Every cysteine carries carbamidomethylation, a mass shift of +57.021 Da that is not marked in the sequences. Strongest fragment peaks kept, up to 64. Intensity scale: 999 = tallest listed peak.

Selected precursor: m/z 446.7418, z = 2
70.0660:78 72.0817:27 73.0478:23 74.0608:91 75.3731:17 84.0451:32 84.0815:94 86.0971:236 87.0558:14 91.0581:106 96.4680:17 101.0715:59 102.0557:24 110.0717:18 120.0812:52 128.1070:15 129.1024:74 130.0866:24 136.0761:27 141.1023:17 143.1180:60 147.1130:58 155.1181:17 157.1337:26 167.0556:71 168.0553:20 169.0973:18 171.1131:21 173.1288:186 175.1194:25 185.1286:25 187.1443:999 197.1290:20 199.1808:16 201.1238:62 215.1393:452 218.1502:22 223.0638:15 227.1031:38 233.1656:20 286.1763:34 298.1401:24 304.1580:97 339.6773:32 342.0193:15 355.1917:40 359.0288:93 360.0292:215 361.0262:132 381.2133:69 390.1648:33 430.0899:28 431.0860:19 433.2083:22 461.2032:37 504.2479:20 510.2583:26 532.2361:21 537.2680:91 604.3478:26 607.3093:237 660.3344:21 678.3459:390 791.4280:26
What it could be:
1. TLAPEYAK: very strong
PTMs: none; Calculated mass: 891.4702 Da; Precursor error: -1.3 ppm; Explained intensity: 69%; Bond coverage: 7 of 7; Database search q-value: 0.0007; Protein match: Protein disulfide-isomerase (WBGene00277819, A0A454Y1F8); Residues: 63-70; Precursor neutral mass: 891.469 Da; Residues the ladder does not order: none
Marked peaks: 70.0660 (immonium P), 74.0608 (a1), 84.0451 (immonium E-H2O), 84.0815 (immonium K-NH3), 86.0971 (immonium L/I), 102.0557 (immonium E), 129.1024 (y1-H2O), 130.0866 (y1-NH3), 136.0761 (immonium Y), 141.1023 (internal AP-CO), 147.1130 (y1), 157.1337 (internal LA-CO), 169.0973 (internal AP), 185.1286 (internal LA), 187.1443 (a2), 197.1290 (b2-H2O), 201.1238 (y2-NH3), 215.1393 (b2), 218.1502 (y2), 227.1031 (internal PE), 286.1763 (b3), 298.1401 (internal APE), 304.1580 (y5^2), 339.6773 (y6^2), 381.2133 (y3), 390.1648 (internal PEY), 461.2032 (internal APEY), 510.2583 (y4), 607.3093 (y5), 660.3344 (y6-H2O), 678.3459 (y6), 791.4280 (y7)

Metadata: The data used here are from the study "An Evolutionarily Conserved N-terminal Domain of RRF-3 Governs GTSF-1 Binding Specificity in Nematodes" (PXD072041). Species listed for the study: Caenorhabditis briggsae and Pristionchus pacificus. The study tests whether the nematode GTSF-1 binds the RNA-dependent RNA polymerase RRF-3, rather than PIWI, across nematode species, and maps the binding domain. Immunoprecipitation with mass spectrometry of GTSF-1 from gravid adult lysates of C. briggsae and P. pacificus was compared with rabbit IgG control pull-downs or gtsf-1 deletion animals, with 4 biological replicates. Experimental condition: material: whole animals (gravid adults); genotype: wild type; treatment: IgG control (rabbit IgG); time: adult; extract: immunoprecipitation. Enzymatic digestion was performed using trypsin. Precursors were fragmented using HCD; instrument: Q Exactive Plus.